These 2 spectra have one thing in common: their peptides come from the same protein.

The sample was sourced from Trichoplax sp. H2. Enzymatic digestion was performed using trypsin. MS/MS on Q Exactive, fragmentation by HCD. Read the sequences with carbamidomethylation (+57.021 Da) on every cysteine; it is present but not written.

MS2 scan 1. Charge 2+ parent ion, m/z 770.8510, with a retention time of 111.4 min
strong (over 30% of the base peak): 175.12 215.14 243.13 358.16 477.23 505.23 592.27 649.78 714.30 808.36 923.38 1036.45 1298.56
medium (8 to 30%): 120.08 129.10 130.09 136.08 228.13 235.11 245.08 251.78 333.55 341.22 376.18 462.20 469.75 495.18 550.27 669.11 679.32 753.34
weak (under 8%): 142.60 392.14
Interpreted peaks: imm F = 120.08, y1 = 175.12, a2 = 215.14, b2 = 243.13, int ED = 245.08, b3 = 358.16, int DFI = 376.18, int EDF = 392.14, y7^2 = 462.20, a4 = 477.23, b4 = 505.23, y4 = 550.27, y9^2 = 592.27, y10^2 = 649.78, y5 = 679.32, y11^2 = 714.30, y6 = 808.36, y7 = 923.38, y10 = 1298.56
Top candidate: IEDFIDEESCKR
Probability: 0.99

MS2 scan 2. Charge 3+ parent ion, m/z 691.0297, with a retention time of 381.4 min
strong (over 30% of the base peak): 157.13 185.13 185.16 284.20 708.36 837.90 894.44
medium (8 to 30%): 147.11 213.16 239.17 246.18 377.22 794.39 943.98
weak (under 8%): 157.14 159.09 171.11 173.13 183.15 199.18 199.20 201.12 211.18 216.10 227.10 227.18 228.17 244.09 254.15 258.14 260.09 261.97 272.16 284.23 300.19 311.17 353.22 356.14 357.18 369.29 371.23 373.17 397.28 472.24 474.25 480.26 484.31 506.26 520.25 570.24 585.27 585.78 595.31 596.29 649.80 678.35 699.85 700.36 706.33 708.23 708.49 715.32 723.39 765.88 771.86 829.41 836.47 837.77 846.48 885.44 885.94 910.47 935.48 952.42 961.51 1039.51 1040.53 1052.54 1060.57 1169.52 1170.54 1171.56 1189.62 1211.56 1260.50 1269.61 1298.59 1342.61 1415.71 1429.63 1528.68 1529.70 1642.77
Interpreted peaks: y1 = 147.11, a2 = 157.13, int IS-CO = 173.13, b2 = 185.13, int IV-CO = 185.16, int IS = 201.12, int IV = 213.16, int PE = 227.10, y2-H2O = 228.17, y2 = 246.18, int ISG = 258.14, int SGD = 260.09, b3 = 284.20, int VIS = 300.19, int PEE = 356.14, a4 = 369.29, int ISGD = 373.17, y3 = 377.22, b4 = 397.28, b5 = 484.31, y4 = 506.26, int PEEVD = 570.24, y10^2 = 595.31, y12-NH3^2 = 699.85, y12^2 = 708.36, y13^2 = 765.88, y14^2 = 794.39, y15^2 = 837.90, y7 = 846.48, y16-H2O^2 = 885.44, y16-NH3^2 = 885.94, y16^2 = 894.44, y17^2 = 943.98, y8 = 961.51, y9 = 1060.57, y10 = 1189.62, y12 = 1415.71
Top candidate: AIVISGDPEEVDRAIEMVK
Probability: 0.99

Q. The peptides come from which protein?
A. K Homology domain-containing protein (TRIADDRAFT_64399, B3SCJ7, Trichoplax adhaerens).

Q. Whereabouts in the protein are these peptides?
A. IEDFIDEESCKR (107-118), AIVISGDPEEVDRAIEMVK (202-220).

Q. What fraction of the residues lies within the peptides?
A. Covered residues: 31/229 (14%).